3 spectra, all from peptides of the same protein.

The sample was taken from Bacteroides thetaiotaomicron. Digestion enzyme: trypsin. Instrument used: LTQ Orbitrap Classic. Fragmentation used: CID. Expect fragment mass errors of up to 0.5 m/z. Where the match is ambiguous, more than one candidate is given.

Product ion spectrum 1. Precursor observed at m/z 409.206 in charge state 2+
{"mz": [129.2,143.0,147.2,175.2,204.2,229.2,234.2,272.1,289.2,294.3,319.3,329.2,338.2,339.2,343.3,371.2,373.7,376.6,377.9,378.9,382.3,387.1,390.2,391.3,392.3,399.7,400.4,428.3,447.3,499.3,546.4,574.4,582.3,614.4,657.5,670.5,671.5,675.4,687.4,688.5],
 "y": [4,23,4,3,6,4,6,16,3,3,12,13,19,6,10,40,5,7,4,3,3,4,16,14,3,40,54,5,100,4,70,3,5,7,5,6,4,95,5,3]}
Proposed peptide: AAEVGADGK
How sure: confident, 99%
Other possibilities: n/a
Fragment ions: y1 147.2; y2 204.2; y3 319.3; y4 390.2; y5 447.3; y6 546.4; y7 675.4; y7++ 338.2; b2 143.0; b3 272.1; b4 371.2; b5 428.3; b6 499.3; b7 614.4; y1-H2O 129.2; y7-H2O 657.5; y7-H2O++ 329.2; a4 343.3; prec-H2O++ 400.4

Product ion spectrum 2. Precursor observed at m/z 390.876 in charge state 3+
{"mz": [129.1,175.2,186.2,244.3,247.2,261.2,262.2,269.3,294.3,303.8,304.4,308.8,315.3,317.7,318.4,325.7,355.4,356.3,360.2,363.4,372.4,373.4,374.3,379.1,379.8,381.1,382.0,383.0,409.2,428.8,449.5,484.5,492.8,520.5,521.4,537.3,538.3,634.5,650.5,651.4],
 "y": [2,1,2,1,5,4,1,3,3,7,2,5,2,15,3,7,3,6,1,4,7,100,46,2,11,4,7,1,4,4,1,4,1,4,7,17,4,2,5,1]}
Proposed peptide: GKSTFLQDFK
How sure: confident, 99%
Other possibilities: n/a
Fragment ions: y2 294.3; y3 409.2; y4 537.3; y4++ 269.3; y5 650.5; y5++ 325.7; b2 186.2; b5 521.4; b5++ 261.2; b6 634.5; b6++ 317.7; b7++ 382.0; b4-H2O 356.3; y4 isotope 538.3; y5 isotope 651.4

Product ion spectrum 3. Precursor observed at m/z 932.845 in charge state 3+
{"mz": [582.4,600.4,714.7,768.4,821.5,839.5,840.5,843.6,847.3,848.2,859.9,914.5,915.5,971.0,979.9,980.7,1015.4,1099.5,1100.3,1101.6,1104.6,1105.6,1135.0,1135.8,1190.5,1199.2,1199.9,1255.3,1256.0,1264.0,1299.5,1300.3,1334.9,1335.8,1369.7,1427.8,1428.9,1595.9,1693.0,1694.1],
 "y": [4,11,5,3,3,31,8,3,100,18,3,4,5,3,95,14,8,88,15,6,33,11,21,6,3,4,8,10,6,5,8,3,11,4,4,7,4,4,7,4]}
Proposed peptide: KAAEEAPAAPPAPPAPTKEEVLLTEIR
How sure: confident, 99%
Other possibilities: n/a
Fragment ions: y7 843.6; y9 1101.6; y12 1427.8; y14 1595.9; y15 1693.0; y15++ 847.3; y18++ 979.9; y19++ 1015.4; y21++ 1099.5; y22++ 1135.0; y23++ 1199.2; y24++ 1264.0; y25++ 1299.5; y26++ 1334.9; b6 600.4; b8 768.4; b9 839.5; b12 1104.6; b15 1369.7; b25++ 1255.3; b9-H2O 821.5; b9 isotope 840.5; b12 isotope 1105.6; y12 isotope 1428.9; y15 isotope 1694.1

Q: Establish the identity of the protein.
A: Large-conductance mechanosensitive channel (mscL, Q89ZV7).

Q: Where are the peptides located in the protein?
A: GKSTFLQDFK (2-11), AAEVGADGK (66-74), KAAEEAPAAPPAPPAPTKEEVLLTEIR (115-141).

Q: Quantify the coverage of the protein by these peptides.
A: 31% of the protein: 46 of 148 residues.